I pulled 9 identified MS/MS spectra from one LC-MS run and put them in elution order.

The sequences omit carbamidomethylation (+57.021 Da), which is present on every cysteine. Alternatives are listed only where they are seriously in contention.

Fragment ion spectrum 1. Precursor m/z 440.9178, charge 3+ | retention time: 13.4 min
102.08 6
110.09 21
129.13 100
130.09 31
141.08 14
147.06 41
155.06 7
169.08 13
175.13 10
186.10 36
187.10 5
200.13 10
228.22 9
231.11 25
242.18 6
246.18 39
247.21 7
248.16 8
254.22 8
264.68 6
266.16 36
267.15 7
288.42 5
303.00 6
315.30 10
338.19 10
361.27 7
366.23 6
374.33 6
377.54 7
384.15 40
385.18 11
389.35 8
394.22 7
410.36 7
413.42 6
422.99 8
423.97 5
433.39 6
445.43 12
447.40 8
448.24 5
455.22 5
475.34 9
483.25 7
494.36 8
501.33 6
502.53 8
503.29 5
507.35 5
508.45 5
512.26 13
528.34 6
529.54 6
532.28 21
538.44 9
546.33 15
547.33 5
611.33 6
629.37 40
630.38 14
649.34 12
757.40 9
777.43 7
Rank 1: ANIKHKPGGGDVK (99%)
Monoisotopic mass: 1319.7310 Da; Cleavages seen: 9 of 12; Protein: Microtubule-associated protein 4 (Map4, P27546); Order not fixed by the main ion series: A1-N2, K4-H5
Identified fragments: 110.09 = H immonium | 129.13 = y1-18 | 147.06 = y1 | 169.08 = b2-17 | 186.10 = b2 | 228.22 = y2-18 | 246.18 = y2 | 315.30 = y7(2+) | 338.19 = b6-17(2+) or b6-18(2+) | 361.27 = y3 | 475.34 = y5 | 512.26 = y10(2+) | 532.28 = y6 | 538.44 = b11(2+) | 546.33 = b5-18 | 611.33 = y7-18 | 629.37 = y7 | 630.38 = y7 isotope | 757.40 = y8

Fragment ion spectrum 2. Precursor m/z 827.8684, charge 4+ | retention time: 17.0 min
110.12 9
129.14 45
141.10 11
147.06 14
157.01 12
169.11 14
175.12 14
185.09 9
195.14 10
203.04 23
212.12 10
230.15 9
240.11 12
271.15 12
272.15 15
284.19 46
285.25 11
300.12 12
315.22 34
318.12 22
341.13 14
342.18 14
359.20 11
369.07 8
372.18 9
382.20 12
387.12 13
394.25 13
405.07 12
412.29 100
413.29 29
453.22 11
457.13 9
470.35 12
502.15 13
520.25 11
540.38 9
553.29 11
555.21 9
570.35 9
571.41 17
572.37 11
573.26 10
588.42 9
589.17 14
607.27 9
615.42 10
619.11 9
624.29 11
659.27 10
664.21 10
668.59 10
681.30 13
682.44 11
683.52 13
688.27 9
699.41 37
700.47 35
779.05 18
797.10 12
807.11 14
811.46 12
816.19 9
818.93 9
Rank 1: KAAAQTQPADSSDDSSDDSDSSSEEEKKPPAK (90%)
Monoisotopic mass: 3307.4448 Da; Cleavages seen: 10 of 31; Protein: Nucleolar and coiled-body phosphoprotein 1 (Nolc1, E9Q5C9); Order not fixed by the main ion series: K1-A3, P8-E26, P30-A31
Identified fragments: 129.14 = y1-18 | 147.06 = y1 | 271.15 = b3 | 315.22 = y3 | 342.18 = b4 | 394.25 = y4-18 | 412.29 = y4 | 413.29 = y4 isotope | 453.22 = b5-17 | 470.35 = b5 | 540.38 = y5 | 553.29 = b6-18 | 571.41 = b6 | 668.59 = y6 | 699.41 = b7

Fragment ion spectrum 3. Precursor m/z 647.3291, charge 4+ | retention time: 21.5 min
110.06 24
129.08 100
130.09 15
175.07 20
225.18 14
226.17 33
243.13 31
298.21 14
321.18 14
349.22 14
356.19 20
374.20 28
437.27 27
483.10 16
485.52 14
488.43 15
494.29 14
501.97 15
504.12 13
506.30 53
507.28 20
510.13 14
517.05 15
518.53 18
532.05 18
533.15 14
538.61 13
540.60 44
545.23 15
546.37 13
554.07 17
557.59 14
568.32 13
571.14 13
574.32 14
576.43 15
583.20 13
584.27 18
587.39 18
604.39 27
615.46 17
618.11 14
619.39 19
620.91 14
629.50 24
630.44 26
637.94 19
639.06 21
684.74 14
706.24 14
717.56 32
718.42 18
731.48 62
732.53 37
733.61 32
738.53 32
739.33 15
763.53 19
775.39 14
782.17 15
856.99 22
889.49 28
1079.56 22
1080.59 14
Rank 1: GGKMPGGPKPGGGPGM[+15.9949]GAPGGHPKPPHR (85%)
Monoisotopic mass: 2585.2856 Da; Cleavages seen: 7 of 27; Protein: Splicing factor, proline- and glutamine-rich (Sfpq, Q8VIJ6); Order not fixed by the main ion series: G1-K3, P5-M16, G17-A18, P19-H22, P23-K24, P25-H27
Identified fragments: 110.06 = H immonium | 175.07 = y1 | 225.18 = b3-18 | 226.17 = b3-17 | 243.13 = b3 | 356.19 = b4-18 | 374.20 = b4 | 506.30 = y4 | 507.28 = y4 isotope | 540.60 = y10(2+) | 604.39 = y12(2+) | 706.24 = y14(2+) or y23(3+) | 731.48 = y6 | 732.53 = y6 isotope | 738.53 = y24(3+) | 1079.56 = y10 | 1080.59 = y10 isotope

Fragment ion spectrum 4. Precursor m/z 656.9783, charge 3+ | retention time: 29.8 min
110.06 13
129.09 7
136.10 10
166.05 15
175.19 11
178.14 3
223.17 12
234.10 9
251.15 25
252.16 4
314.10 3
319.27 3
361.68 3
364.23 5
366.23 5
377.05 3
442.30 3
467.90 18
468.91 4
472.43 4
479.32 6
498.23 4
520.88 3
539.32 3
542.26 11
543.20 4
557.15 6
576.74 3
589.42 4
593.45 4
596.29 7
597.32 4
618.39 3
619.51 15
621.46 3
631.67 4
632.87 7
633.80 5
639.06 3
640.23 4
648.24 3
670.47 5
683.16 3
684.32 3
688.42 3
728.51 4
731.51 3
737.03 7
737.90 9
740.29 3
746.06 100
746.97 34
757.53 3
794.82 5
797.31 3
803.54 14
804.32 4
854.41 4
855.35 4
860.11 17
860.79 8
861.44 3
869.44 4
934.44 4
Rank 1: IHIDPESQDCSPATSRR (99%)
Monoisotopic mass: 1967.9119 Da; Cleavages seen: 7 of 16; Protein: PDZ and LIM domain protein 4 (Pdlim4, P70271); Order not fixed by the main ion series: P5-D9, C10-S15
Identified fragments: 110.06 = H immonium | 166.05 = y2(2+) | 175.19 = y1 | 223.17 = a2 | 251.15 = b2 | 364.23 = b3 | 467.90 = y8(2+) | 479.32 = b4 | 619.51 = y16(3+) | 746.06 = y13(2+) | 803.54 = y14(2+) | 860.11 = y15(2+) | 934.44 = y8

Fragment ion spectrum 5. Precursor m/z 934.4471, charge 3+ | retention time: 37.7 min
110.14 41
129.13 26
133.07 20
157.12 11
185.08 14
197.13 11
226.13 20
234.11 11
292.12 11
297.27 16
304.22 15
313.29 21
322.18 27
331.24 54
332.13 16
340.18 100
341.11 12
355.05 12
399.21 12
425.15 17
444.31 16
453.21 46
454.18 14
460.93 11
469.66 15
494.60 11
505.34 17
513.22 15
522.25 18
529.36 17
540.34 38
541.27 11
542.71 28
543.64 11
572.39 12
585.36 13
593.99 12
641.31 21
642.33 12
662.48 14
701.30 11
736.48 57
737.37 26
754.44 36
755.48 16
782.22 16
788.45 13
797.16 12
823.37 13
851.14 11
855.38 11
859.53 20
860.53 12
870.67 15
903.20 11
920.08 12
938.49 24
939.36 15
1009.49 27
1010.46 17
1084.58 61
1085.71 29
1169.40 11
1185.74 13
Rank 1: DSHISPVSDACSTGTTTPQASEKLPSK (99%)
Monoisotopic mass: 2800.3185 Da; Cleavages seen: 16 of 26; Protein: Nascent polypeptide-associated complex subunit alpha, muscle-specific form (Naca, P70670); Order not fixed by the main ion series: D1-H3, P6-V7, S12-T16, P18-Q19, S21-E22, S26-K27
Identified fragments: 110.14 = H immonium | 129.13 = y1-18 | 185.08 = b2-18 | 234.11 = y2 | 322.18 = b3-18 | 331.24 = y3 | 340.18 = b3 | 444.31 = y4 | 453.21 = b4 | 454.18 = b4 isotope | 469.66 = b9(2+) | 505.34 = b10(2+) | 522.25 = b5-18 | 540.34 = b5 | 541.27 = b5 isotope | 572.39 = y5 | 585.36 = b11(2+) | 736.48 = b7 | 737.37 = b7 isotope | 788.45 = y7 | 823.37 = b8 | 859.53 = y8 | 860.53 = y8 isotope | 938.49 = b9 | 939.36 = b9 isotope | 1009.49 = b10 | 1010.46 = b10 isotope | 1084.58 = y10 | 1085.71 = y10 isotope | 1185.74 = y11

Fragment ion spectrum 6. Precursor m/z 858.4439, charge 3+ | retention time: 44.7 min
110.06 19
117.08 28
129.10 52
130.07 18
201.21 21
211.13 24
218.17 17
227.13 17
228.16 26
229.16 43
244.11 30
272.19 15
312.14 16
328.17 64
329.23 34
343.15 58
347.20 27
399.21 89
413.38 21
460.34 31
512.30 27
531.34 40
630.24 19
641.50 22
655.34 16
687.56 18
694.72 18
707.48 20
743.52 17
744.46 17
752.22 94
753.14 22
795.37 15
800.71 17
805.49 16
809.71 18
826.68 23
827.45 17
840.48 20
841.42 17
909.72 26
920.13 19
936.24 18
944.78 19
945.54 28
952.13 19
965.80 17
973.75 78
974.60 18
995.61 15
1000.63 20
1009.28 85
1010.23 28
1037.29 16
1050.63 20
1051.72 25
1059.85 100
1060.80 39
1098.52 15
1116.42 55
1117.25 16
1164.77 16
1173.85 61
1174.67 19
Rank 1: VQDLTAGGITDIGSERRPEATTASK (90%)
Monoisotopic mass: 2572.3093 Da; Cleavages seen: 7 of 24; Protein: Alpha-taxilin (Txlna, Q6PAM1); Order not fixed by the main ion series: V1-Q2, G7-D11, I12-P18, E19-K25
Identified fragments: 129.10 = y1-18 | 211.13 = b2-17 | 228.16 = b2 | 343.15 = b3 | 707.48 = y7 | 752.22 = y14(2+) | 973.75 = y19(2+) | 1009.28 = y20(2+) | 1059.85 = y21(2+) | 1098.52 = y10-18 | 1116.42 = y10 or y22(2+) | 1164.77 = y23-18(2+) | 1173.85 = y23(2+)

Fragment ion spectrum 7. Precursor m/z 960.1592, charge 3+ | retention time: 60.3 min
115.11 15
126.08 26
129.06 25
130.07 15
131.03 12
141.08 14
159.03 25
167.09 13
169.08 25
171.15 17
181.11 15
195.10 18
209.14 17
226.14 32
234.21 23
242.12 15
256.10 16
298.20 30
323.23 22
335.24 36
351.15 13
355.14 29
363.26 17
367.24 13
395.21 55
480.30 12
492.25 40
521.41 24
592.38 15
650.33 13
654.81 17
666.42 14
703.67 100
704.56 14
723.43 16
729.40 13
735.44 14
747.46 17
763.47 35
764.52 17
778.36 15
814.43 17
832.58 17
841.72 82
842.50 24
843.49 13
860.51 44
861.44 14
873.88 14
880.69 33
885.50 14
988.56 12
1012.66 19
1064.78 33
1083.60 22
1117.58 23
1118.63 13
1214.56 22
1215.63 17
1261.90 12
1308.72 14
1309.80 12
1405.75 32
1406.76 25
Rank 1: SATPPPAEPASLPQEPPKAFSWASVTSK (99%)
Monoisotopic mass: 2877.4549 Da; Cleavages seen: 13 of 27; Protein: Ras GTPase-activating protein-binding protein 2 (G3bp2, P97379); Order not fixed by the main ion series: S1-T3, P5-E8, P9-L12, P13-E15, P17-K18, F20-S21, S24-V25, S27-K28
Identified fragments: 129.06 = y1-18 | 141.08 = b2-18 | 234.21 = y2 | 242.12 = b3-18 | 335.24 = y3 | 521.41 = y5 | 592.38 = y6 | 703.67 = y13(2+) | 723.43 = a8 | 778.36 = y7 | 841.72 = y24(3+) | 873.88 = y25(3+) | 880.69 = y16(2+) | 988.56 = b11-18 | 1012.66 = y9 | 1064.78 = y20(2+) | 1083.60 = y10 | 1261.90 = y24(2+) | 1308.72 = y12 | 1309.80 = y12 isotope | 1405.75 = y13 | 1406.76 = y13 isotope

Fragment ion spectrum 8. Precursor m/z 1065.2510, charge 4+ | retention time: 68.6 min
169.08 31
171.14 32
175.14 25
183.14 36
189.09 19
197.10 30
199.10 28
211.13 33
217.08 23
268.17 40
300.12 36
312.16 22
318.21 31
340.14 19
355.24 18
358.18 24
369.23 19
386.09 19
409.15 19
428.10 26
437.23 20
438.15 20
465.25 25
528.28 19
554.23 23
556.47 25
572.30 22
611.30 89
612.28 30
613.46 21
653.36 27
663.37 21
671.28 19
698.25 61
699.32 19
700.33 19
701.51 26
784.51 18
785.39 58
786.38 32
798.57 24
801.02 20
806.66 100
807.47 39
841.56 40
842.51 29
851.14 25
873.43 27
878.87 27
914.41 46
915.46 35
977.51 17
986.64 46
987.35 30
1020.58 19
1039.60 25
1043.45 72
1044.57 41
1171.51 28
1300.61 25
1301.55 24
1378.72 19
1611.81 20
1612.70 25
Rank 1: TSEFPTPLFSGPLEPVACGSVISEGSPLTEQEESSPSHDR (90%)
Monoisotopic mass: 4256.9696 Da; Cleavages seen: 18 of 39; Protein: SRSF protein kinase 2 (Srpk2, O54781); Order not fixed by the main ion series: T1-S2, P5-T6, P7-L8, S10-P15, V16-I22, S23-S26, P27-L28, P36-D39
Identified fragments: 171.14 = b2-18 | 175.14 = y1 | 189.09 = b2 | 300.12 = b3-18 | 318.21 = b3 | 409.15 = y3-18 | 437.23 = a4 or b8(2+) | 465.25 = b4 | 611.30 = y5 | 612.28 = y5 isotope | 663.37 = b6 | 698.25 = y6 | 699.32 = y6 isotope | 701.51 = y12(2+) | 785.39 = y7 | 786.38 = y7 isotope | 801.02 = b15(2+) | 806.66 = y14(2+) | 873.43 = b8 | 914.41 = y8 | 986.64 = y18(2+) | 1020.58 = b9 | 1043.45 = y9 | 1044.57 = y9 isotope | 1171.51 = y10 | 1300.61 = y11 | 1301.55 = y11 isotope | 1611.81 = y14 | 1612.70 = y14 isotope

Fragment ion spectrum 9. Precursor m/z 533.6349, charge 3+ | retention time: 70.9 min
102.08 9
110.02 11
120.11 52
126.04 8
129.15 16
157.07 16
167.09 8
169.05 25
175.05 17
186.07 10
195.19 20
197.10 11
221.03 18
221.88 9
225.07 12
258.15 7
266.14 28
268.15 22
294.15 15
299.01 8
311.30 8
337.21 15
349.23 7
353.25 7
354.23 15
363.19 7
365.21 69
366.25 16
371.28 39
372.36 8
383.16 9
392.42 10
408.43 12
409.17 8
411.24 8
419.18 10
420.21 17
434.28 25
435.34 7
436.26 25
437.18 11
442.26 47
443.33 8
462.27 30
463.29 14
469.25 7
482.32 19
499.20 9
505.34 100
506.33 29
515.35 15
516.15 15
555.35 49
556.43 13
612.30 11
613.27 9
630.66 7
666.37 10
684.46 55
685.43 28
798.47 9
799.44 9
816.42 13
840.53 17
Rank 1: QEGLALFGVELAPVR (99%)
Monoisotopic mass: 1597.8828 Da; Cleavages seen: 10 of 14; Protein: Pre-B-cell leukemia transcription factor-interacting protein 1 (Pbxip1, Q3TVI8); Order not fixed by the main ion series: Q1-E2, G3-A5, P13-V14
Identified fragments: 120.11 = F immonium | 157.07 = y1-18 | 175.05 = y1 | 258.15 = b2 | 353.25 = y3-18 | 354.23 = y3-17 | 371.28 = y3 | 372.36 = y3 isotope | 392.42 = y7(2+) | 411.24 = b4-17 | 442.26 = y4 | 443.33 = y4 isotope | 499.20 = b5 | 555.35 = y5 | 556.43 = y5 isotope | 612.30 = b6 | 666.37 = y6-18 | 684.46 = y6 | 685.43 = y6 isotope | 798.47 = b8-18 | 816.42 = b8 | 840.53 = y8

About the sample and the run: Sample source (organism): Mus musculus. The study asks how the C-terminal domain of the transcriptional coactivator PGC-1α binds RNA and assembles protein complexes in muscle cells. Recombinant His-tagged PGC-1α CTD was used to pull down interacting proteins from C2C12 myotube nuclear extracts, with or without RNase treatment, against no-bait controls; TMT proteomics was also performed. The enzyme used for digestion was trypsin. Fragment m/z values are accurate only to about 0.5.